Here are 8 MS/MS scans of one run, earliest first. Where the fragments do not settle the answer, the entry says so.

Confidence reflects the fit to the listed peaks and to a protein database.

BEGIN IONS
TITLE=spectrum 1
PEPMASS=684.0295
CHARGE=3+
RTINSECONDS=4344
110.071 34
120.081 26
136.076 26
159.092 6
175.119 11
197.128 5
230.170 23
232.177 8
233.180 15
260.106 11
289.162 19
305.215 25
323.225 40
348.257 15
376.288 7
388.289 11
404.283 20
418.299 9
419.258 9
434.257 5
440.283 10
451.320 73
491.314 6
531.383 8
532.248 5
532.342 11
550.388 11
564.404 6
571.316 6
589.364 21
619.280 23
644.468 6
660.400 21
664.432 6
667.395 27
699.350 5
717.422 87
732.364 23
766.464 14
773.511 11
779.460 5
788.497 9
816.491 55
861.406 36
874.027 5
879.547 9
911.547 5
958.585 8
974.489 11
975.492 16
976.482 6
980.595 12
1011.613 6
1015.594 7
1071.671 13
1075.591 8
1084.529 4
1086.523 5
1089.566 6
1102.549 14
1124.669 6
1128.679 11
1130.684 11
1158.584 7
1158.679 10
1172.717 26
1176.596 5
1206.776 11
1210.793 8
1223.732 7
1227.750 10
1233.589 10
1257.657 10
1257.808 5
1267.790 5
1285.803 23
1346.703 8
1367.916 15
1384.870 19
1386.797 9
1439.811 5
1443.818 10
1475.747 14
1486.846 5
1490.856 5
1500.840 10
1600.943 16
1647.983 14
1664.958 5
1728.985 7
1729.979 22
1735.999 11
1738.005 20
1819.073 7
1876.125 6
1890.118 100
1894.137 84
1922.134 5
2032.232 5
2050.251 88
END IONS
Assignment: (tmtpro)-NIGAGVMQIEISQDNR isolated at M+1 (confident)
Calculated monoisotopic mass: 2048.0645 Da
Protein: Dmx-like 2 (Dmxl2, F1M3W5)
Measured neutral mass: 2049.067 Da (M+1 peak)
Residues the ladder does not order: Q13-D14
Fragment ions: 175.119 y1, 289.162 y2, 305.215 intact tag, 419.258 b1, 532.248 y4, 532.342 b2, 589.364 b3, 619.280 y5, 660.400 b4, 717.422 b5, 732.364 y6, 788.497 a6, 816.491 b6, 861.406 y7, 974.489 y8, 975.492 y8 iso1, 1075.591 b8, 1084.529 y9-18, 1102.549 y9, 1233.589 y10

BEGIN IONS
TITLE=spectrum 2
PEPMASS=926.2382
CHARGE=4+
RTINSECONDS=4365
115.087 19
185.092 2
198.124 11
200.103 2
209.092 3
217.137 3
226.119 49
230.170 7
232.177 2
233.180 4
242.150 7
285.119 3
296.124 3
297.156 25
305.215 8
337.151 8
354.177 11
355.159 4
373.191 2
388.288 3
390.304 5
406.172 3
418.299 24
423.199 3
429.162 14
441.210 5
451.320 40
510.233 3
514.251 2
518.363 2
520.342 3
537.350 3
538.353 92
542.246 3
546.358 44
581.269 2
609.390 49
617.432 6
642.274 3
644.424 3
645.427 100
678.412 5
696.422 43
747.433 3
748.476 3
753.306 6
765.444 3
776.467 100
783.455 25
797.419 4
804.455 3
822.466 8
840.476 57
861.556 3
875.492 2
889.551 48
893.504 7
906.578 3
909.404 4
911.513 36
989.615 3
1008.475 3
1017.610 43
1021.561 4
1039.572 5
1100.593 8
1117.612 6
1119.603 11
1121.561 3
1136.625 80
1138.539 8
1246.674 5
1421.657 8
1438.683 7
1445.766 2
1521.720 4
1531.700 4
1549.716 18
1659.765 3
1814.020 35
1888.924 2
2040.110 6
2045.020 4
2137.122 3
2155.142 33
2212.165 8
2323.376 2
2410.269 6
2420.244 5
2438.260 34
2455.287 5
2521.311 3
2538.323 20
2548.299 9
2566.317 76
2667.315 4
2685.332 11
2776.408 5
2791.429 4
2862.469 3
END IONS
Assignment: (tmtpro)-LQVMIQPSEDIVRPEN(deam)GPEQPQAGSSASK(tmtpro) (confident)
Calculated monoisotopic mass: 3700.9227 Da
Precursor mass error: +0.3 ppm
Protein: Sodium- and chloride-dependent GABA transporter 1 (Slc6a1, P23978)
Measured neutral mass: 3700.924 Da
Residues the ladder does not order: P7-D10, I11-V12, P14-E15, P18-E19
Fragment ions: 185.092 internal PS, 198.124 internal QP-28, 200.103 internal QA, 226.119 internal QP, 242.150 internal IQ, 297.156 internal PQA, 305.215 intact tag, 337.151 internal PEQ-18, 354.177 internal QPQ, 355.159 internal PEQ, 373.191 internal MIQ, 390.304 a1, 418.299 b1, 429.162 internal PSED, 441.210 internal PQAGS, 451.320 y1, 518.363 a2, 520.342 y2-18, 538.353 y2, 542.246 internal PSEDI, 546.358 b2, 609.390 y3, 617.432 a3, 645.427 b3, 678.412 y4-18, 696.422 y4, 748.476 a4, 765.444 y5-18, 776.467 b4, 783.455 y5, 822.466 y6-18, 840.476 y6, 861.556 a5, 889.551 b5, 893.504 y7-18, 911.513 y7, 989.615 a6, 1017.610 b6, 1021.561 y8-18, 1039.572 y8, 1119.603 y9-17, 1136.625 y9, 1246.674 y10-18, 1445.766 b10, 1814.020 b13, 1888.924 y16, 2040.110 b15, 2045.020 y17, 2137.122 b16-18, 2155.142 b16, 2212.165 b17, 2410.269 a19, 2420.244 b19-18, 2438.260 b19, 2538.323 a20, 2548.299 b20-18, 2566.317 b20, 2667.315 y23-18, 2685.332 y23, 2791.429 b22, 2862.469 b23

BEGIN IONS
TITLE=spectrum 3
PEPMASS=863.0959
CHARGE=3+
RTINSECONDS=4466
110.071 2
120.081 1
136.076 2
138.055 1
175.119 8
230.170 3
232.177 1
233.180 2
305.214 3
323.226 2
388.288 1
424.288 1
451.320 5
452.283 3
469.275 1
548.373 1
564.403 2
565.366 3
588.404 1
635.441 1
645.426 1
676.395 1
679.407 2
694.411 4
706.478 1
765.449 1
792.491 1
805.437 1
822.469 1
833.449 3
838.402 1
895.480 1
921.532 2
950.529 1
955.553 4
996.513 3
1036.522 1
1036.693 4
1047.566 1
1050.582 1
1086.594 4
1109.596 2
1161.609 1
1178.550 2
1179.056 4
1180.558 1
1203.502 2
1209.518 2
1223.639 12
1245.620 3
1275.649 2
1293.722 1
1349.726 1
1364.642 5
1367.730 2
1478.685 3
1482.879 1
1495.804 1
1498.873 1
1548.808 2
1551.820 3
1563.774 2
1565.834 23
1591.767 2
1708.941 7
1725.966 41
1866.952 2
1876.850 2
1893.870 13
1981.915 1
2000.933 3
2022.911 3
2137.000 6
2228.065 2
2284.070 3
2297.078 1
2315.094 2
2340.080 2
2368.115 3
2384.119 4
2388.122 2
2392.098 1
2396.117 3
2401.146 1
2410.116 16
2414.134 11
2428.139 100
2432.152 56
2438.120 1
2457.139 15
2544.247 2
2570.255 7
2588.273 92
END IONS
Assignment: (tmtpro)-FIEAGQYNDNLYGTSVQSVR plus a sodium ion in place of a proton (+21.982 Da), site not determined (possible)
Measured neutral mass: 2586.266 Da
Fragment ions: 120.081 Imm-F, 136.076 Imm-Y, 175.119 y1, 305.214 intact tag, 424.288 a1, 452.283 b1, 565.366 b2, 676.395 b3-18, 694.411 b3, 765.449 b4, 822.469 b5, 833.449 y8, 950.529 b6, 996.513 y9, 1109.596 y10, 1223.639 y11, 1364.642 b9, 1478.685 b10, 1563.774 a11, 1591.767 b11, 1876.850 y17-17, 1893.870 y17, 1981.915 b15-18, 2022.911 y18, 2297.078 b18-17, 2396.117 b19-17

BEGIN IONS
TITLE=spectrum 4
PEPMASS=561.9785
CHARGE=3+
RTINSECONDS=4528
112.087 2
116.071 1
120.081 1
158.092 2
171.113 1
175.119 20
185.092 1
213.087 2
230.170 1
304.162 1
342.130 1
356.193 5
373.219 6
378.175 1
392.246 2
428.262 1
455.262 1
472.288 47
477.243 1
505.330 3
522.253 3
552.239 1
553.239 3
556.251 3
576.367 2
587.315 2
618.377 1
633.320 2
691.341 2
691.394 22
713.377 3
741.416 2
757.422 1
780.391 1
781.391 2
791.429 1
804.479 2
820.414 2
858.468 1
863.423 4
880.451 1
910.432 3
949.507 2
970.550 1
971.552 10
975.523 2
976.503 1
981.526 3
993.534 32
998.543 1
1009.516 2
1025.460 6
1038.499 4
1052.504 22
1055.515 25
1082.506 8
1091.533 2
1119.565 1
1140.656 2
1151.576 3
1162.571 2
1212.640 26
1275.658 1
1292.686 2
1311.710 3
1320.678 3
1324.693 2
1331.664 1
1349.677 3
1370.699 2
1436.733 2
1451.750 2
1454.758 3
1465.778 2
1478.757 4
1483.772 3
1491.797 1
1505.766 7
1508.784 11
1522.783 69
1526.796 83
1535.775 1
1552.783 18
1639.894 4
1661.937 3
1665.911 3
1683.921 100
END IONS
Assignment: (tmtpro)-SLADLTAVDVPTR, carrying a sodium ion in place of a proton (+21.982 Da) at an undetermined site (probable)
Measured neutral mass: 1682.914 Da
Fragment ions: 112.087 Imm-R-17, 158.092 y1-17, 175.119 y1, 356.193 y3-17, 373.219 y3, 392.246 b1, 455.262 y4-17, 472.288 y4, 505.330 b2, 576.367 b3, 587.315 y5, 713.377 b4, 757.422 y7, 858.468 y8, 970.550 a7, 971.552 y9, 998.543 b7, 1091.533 y10-17, 1162.571 y11-17, 1212.640 b9, 1275.658 y12-17, 1292.686 y12, 1311.710 b10, 1491.797 b12-18, 1683.921 parent

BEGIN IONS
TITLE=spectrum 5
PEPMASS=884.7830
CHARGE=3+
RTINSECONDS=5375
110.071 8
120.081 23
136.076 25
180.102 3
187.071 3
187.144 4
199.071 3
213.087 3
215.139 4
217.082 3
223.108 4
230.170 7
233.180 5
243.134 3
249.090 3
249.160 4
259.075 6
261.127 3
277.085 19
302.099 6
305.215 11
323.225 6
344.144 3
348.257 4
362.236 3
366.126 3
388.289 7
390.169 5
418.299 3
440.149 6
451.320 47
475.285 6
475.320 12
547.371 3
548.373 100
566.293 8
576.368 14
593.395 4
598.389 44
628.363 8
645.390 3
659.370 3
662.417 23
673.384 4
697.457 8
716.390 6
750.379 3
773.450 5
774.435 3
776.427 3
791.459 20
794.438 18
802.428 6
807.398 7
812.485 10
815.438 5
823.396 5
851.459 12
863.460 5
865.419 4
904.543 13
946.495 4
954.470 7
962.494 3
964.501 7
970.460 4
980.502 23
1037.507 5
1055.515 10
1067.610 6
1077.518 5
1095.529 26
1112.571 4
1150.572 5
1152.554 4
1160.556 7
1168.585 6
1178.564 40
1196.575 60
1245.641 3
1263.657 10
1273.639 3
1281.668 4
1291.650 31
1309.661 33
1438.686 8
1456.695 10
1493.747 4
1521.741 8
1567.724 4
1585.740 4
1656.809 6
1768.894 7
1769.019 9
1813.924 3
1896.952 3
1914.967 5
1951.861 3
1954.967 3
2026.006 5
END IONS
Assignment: (tmtpro)-GITW(diox)GEDTLM(ox)EYLENPK(tmtpro) (probable)
Calculated monoisotopic mass: 2651.3286 Da
Precursor mass error: -0.5 ppm
Measured neutral mass: 2651.327 Da
Residues the ladder does not order: none
Fragment ions: 136.076 Imm-Y, 187.071 internal GE, 187.144 internal IT-28, 199.071 internal DT-18, 215.139 internal IT, 217.082 internal DT, 243.134 internal LE, 249.090 internal M(ox)E-28, 259.075 internal M(ox)E-18, 261.127 internal LM(ox), 277.085 internal M(ox)E, 302.099 internal GED, 305.215 intact tag, 362.236 b1, 390.169 internal LM(ox)E, 440.149 internal M(ox)EY, 451.320 y1, 475.320 b2, 548.373 y2, 576.368 b3, 645.390 y3-17, 662.417 y3, 773.450 y4-18, 774.435 y4-17, 776.427 b4-18, 791.459 y4, 794.438 b4, 851.459 b5, 904.543 y5, 962.494 b6-18, 980.502 b6, 1067.610 y6, 1077.518 b7-18, 1095.529 b7, 1168.585 a8, 1178.564 b8-18, 1196.575 b8, 1281.668 a9, 1291.650 b9-18, 1309.661 b9, 1438.686 b10-18, 1456.695 b10, 1521.741 b11-64, 1567.724 b11-18, 1585.740 b11

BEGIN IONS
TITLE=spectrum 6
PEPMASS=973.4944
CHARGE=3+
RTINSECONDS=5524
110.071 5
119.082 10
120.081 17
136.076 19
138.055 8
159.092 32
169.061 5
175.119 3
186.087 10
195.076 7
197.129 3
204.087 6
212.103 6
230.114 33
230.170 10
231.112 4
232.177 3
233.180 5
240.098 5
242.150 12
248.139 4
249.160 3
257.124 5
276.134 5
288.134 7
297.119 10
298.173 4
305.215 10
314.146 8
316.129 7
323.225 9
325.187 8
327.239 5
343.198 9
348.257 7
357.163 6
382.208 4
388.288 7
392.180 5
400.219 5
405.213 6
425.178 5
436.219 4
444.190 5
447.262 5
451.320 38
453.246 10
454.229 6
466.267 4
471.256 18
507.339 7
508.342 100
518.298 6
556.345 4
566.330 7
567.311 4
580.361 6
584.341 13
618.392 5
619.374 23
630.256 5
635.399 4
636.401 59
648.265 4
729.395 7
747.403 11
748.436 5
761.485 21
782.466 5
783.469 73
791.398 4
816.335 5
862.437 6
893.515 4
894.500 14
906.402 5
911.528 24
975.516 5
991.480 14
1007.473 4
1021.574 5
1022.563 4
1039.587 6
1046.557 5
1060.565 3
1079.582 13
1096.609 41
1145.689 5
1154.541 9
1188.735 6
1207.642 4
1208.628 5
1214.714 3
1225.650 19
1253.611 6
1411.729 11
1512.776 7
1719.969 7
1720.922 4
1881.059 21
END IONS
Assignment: TQLGAIYIDASC(cam)LTWEGQQFQGK(tmtpro) (confident)
Calculated monoisotopic mass: 2917.4605 Da
Precursor mass error: +0.3 ppm
Protein: Nuclear transport factor 2 (Nutf2, P61972)
Measured neutral mass: 2917.461 Da
Residues the ladder does not order: T1-Q2, I8-D9, S11-L13
Fragment ions: 120.081 Imm-F, 136.076 Imm-Y, 159.092 Imm-W, 186.087 internal GQ, 212.103 b2-18, 230.114 b2, 242.150 internal QL, 248.139 internal QF-28, 257.124 internal QQ, 276.134 internal QF, 288.134 internal TW, 305.215 intact tag, 314.146 internal GQQ, 316.129 internal WE, 325.187 b3-18, 343.198 b3, 382.208 b4-18, 392.180 internal YID, 400.219 b4, 405.213 internal GAIY, 451.320 y1, 453.246 b5-18, 454.229 b5-17, 471.256 b5, 508.342 y2, 556.345 a6, 566.330 b6-18, 567.311 b6-17, 584.341 b6, 618.392 y3-18, 619.374 y3-17, 636.401 y3, 729.395 b7-18, 747.403 b7, 783.469 y4, 894.500 y5-17, 911.528 y5, 975.516 b9, 1022.563 y6-17, 1039.587 y6, 1046.557 b10, 1079.582 y7-17, 1096.609 y7, 1207.642 y8-18, 1208.628 y8-17, 1225.650 y8, 1411.729 y9, 1512.776 y10

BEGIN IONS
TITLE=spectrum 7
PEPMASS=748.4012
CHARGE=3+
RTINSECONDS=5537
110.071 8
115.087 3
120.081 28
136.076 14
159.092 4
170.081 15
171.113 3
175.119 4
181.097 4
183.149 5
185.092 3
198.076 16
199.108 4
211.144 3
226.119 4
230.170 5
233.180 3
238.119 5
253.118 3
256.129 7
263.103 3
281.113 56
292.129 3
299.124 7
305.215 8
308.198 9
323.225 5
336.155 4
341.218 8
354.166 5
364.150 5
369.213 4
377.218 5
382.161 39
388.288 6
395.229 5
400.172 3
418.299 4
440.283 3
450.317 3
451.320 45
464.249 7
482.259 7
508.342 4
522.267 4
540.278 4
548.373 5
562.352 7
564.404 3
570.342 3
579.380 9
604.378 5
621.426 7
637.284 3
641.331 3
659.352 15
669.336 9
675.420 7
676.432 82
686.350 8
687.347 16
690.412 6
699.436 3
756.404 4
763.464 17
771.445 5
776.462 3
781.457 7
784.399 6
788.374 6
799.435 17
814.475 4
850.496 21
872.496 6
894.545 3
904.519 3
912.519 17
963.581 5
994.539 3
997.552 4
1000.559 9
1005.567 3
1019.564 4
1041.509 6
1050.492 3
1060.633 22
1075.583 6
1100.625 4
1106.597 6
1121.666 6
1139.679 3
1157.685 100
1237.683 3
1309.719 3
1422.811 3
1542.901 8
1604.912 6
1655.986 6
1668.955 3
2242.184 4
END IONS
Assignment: (tmtpro)-WLATQTMSFTGQLGAGIR isolated at M+1 (likely)
Measured neutral mass: 2242.182 Da (M+1 peak)
Fragment ions: 120.081 Imm-F, 159.092 Imm-W, 175.119 y1, 305.215 intact tag, 604.378 b2, 675.420 b3, 771.445 y8, 776.462 b4, 784.399 y15(2+), 872.496 y9, 904.519 b5, 1005.567 b6, 1019.564 y10, 1106.597 y11

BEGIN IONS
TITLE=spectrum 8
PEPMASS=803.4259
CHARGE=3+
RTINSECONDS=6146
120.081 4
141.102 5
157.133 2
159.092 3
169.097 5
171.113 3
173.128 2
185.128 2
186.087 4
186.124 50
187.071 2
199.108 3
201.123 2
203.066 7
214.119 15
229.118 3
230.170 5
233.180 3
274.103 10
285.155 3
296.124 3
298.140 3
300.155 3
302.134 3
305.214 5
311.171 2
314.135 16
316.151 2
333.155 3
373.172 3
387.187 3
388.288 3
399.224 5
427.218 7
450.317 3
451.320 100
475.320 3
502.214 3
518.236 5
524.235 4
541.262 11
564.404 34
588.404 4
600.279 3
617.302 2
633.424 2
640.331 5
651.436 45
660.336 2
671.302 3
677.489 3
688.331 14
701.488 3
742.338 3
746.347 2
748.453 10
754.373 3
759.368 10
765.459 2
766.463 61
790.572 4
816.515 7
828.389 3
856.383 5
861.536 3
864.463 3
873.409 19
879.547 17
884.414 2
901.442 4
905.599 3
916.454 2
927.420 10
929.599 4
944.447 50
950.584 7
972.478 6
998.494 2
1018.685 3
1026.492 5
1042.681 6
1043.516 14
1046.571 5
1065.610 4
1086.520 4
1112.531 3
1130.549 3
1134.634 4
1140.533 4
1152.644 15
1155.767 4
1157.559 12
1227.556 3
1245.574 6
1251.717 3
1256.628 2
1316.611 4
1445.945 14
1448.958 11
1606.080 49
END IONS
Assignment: NVPTDINFANAVSDALDSLK(tmtpro) (confident)
Calculated monoisotopic mass: 2407.2556 Da
Precursor mass error: +0.1 ppm
Protein: Glycerophosphocholine cholinephosphodiesterase ENPP6 (Enpp6, B0BND0)
Measured neutral mass: 2407.256 Da
Residues the ladder does not order: N1-V2, T4-I6
Fragment ions: 120.081 Imm-F, 157.133 internal AL-28, 171.113 internal AV, 173.128 internal SL-28, 185.128 internal AL, 186.087 internal AN, 186.124 a2, 187.071 internal DA, 199.108 internal PT, 201.123 internal SL, 203.066 internal SD, 214.119 b2, 229.118 internal DI, 274.103 internal SDA, 285.155 internal NAV, 296.124 internal PTD-18, 298.140 internal LDS-18, 300.155 internal DAL, 302.134 internal VSD, 305.214 intact tag, 311.171 b3, 314.135 internal PTD, 316.151 internal LDS, 333.155 internal NFA, 373.172 internal AVSD, 387.187 internal SDAL, 427.218 internal PTDI, 451.320 y1, 541.262 internal PTDIN, 564.404 y2, 633.424 y3-18, 640.331 b6, 651.436 y3, 688.331 internal PTDINF, 748.453 y4-18, 754.373 b7, 766.463 y4, 861.536 y5-18, 879.547 y5, 884.414 b8-17, 901.442 b8, 950.584 y6, 972.478 b9, 1065.610 y7, 1086.520 b10, 1134.634 y8-18, 1140.533 b11-17, 1152.644 y8, 1157.559 b11, 1251.717 y9, 1256.628 b12

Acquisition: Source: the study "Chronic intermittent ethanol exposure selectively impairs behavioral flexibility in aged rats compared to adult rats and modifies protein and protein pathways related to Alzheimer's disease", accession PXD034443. The specimen is from Rattus norvegicus. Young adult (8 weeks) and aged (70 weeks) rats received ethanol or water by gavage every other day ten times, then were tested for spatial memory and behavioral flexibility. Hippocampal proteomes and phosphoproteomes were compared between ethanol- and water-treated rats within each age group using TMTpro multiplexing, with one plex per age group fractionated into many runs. Sample conditions: material: hippocampus; time: aged (70 weeks old at start); tmt mix: ethanol gavage and water gavage rats; fraction: 1. The digest was prepared with trypsin. The data come from Q Exactive HF.